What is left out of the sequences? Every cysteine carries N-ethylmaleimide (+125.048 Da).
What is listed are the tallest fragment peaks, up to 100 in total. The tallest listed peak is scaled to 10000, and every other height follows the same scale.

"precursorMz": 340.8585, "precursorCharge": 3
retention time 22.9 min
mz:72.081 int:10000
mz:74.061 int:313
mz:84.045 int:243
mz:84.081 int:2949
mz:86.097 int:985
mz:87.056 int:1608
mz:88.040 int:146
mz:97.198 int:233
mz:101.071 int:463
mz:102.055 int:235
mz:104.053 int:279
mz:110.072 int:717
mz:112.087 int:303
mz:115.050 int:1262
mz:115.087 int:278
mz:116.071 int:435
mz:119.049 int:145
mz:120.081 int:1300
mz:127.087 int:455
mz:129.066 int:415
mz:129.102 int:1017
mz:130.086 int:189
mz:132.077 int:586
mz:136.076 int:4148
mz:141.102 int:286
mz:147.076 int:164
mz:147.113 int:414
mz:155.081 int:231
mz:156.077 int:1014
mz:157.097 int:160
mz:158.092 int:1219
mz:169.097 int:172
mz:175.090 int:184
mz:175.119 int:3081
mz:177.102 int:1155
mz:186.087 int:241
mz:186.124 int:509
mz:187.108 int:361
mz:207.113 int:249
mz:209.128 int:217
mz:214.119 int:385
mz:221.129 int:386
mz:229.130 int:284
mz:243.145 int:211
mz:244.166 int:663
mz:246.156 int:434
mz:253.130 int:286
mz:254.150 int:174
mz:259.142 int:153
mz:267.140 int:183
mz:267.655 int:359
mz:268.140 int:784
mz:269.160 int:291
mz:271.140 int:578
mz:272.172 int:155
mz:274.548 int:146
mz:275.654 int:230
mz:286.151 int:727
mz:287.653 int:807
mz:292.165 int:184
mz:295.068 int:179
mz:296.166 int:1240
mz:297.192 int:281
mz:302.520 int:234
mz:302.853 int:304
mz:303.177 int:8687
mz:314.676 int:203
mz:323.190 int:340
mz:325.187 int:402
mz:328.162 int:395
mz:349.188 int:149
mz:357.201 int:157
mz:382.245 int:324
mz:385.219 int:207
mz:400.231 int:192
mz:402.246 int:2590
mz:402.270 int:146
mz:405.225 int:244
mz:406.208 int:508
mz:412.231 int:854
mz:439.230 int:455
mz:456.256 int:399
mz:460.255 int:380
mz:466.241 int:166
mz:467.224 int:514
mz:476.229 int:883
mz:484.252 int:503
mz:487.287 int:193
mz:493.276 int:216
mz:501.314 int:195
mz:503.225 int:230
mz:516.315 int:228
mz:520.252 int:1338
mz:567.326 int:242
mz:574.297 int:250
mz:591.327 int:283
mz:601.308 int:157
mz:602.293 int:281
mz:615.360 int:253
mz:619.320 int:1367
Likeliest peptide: YK(+114.04)NVVGAR
Estimated probability: 98%
Modifications: a diglycine remnant of ubiquitin on K2
Molecular formula: C44H73N15O13
Calculated mass: 1019.5512 Da
Mass error: +2.4 ppm
Cleavages seen: 6 of 7
Neutral mass: 1019.554 Da
Assigned peaks:
y1	175.119
y2	246.156
y3	303.177
y4	402.246
y5	501.314
y6	615.360
b2	406.208
b3	520.252
b4	619.320
y1-NH3	158.092
y2-NH3	229.130
y3-NH3	286.151
y4-NH3	385.219
b3-NH3	503.225
b4-H2O	601.308
b4-NH3	602.293
a4	591.327
GA-CO internal	101.071
GA internal	129.066
VG-CO internal	129.102
VG internal	157.097
NV-CO internal	186.124
NV internal	214.119
K(+114.04)NV internal	456.256
Imm-V	72.081
Imm-N	87.056
Imm-R-NH3	112.087
Imm-Y	136.076

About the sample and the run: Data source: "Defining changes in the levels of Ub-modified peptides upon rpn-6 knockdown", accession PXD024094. The biological source of the sample is Caenorhabditis elegans. Conditions of this sample: material: whole worms; genotype: wild type; time: day 5 of adulthood; extract: diGly (K-ε-GG) peptide enrichment; treatment: vector RNAi (control). The digesting enzyme was trypsin. Spectra were recorded on Q Exactive HF using HCD fragmentation.